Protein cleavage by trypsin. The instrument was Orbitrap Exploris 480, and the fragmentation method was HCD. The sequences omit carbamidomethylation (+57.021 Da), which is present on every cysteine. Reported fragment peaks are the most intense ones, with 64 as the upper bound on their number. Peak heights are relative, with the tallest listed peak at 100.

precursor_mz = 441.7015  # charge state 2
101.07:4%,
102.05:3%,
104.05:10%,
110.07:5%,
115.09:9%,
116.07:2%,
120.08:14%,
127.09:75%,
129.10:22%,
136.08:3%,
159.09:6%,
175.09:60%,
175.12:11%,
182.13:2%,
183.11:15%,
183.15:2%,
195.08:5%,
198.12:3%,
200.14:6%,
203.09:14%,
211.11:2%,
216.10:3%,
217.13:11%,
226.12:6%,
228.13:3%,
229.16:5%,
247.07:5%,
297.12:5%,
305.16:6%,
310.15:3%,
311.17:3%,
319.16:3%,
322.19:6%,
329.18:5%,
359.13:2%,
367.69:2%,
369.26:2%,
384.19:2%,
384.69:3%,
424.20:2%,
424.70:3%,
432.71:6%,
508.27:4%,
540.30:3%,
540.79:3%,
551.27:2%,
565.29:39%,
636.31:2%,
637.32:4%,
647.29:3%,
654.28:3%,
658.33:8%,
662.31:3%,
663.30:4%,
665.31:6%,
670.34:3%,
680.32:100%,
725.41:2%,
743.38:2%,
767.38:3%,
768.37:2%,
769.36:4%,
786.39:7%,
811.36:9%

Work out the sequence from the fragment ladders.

Neutral mass 881.388 Da (precursor m/z 441.7015, 2+).

The y series is read from the C-terminus and starts from water plus a proton (19.018):
y1 175.12: +156.10 = R
y2 322.19: +147.07 = F
y3 508.27: +186.08 = W
y4 565.29: +57.02 = G
y5 680.32: +115.03 = D
y6 811.36: +131.04 = M
From the final y ion to the whole peptide (MH+): 71.04 = A

The peptide that matches is AMDGWFR, with a calculated mass of 881.385 Da.

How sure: 0.99
Matched peaks:
imm M	104.05
imm F	120.08
imm W	159.09
a2	175.09
y1	175.12
b2	203.09
internal MD	247.07
y2-NH3	305.16
y2	322.19
internal DGW	359.13
y3	508.27
y4	565.29
y5-H2O	662.31
y5	680.32
y6	811.36